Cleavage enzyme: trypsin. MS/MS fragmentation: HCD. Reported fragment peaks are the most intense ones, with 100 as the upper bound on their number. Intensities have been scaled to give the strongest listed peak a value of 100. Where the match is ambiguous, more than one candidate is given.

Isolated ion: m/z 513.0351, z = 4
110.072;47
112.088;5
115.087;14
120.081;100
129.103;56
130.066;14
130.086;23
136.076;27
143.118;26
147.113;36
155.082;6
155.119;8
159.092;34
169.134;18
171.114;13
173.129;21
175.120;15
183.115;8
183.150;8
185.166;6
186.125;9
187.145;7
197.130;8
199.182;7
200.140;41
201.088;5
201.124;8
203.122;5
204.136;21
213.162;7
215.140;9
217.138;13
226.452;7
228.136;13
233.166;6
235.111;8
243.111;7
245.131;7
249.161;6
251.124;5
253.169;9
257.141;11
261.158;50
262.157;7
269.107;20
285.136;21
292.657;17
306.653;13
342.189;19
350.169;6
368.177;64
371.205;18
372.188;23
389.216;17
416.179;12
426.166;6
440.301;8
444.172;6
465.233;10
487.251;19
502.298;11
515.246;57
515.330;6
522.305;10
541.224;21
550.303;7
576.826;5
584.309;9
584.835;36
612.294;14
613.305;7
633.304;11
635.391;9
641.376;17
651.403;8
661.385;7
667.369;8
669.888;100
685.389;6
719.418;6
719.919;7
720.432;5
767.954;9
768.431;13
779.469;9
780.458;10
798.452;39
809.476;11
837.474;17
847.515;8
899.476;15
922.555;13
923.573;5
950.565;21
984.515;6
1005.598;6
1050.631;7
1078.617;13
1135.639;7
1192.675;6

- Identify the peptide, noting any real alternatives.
  VMHFPVGILRPNWLQGGK
ID confidence: almost certain, 99%

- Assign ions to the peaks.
  y1 (147.113) | y2 (204.136) | y3 (261.158) | y4 (389.216) | y5 (502.298) | y8 (899.476) | y10 2+ (584.835) | y11 2+ (641.376) | y12 2+ (669.888) | y13 2+ (719.418) | y14 2+ (767.954) | b3 (368.177) | b4 (515.246) | b5 (612.294) | b5 2+ (306.653) | y1-H2O (129.103) | y1-NH3 (130.086) | y2-H2O (186.125) | y4-H2O (371.205) | y4-NH3 (372.188) | b3-H2O (350.169) | a2 (203.122) | a4 (487.251) | int(GI-CO) (143.118) | int(PV-CO) (169.134) | int(GI) (171.114) | int(PV) (197.130) | int(QGG) (243.111) | int(FP) (245.131) | int(HF-CO) (257.141) | int(MH) (269.107) | int(HF) (285.136) | int(MHF) (416.179) | int(GILR) (440.301) | immonium H (110.072) | immonium R-NH3 (112.088) | immonium F (120.081) | immonium W (159.092) | y13 2+ isotope (719.919)

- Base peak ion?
  m/z 120.081 corresponds to immonium F, i.e. the immonium ion of phenylalanine.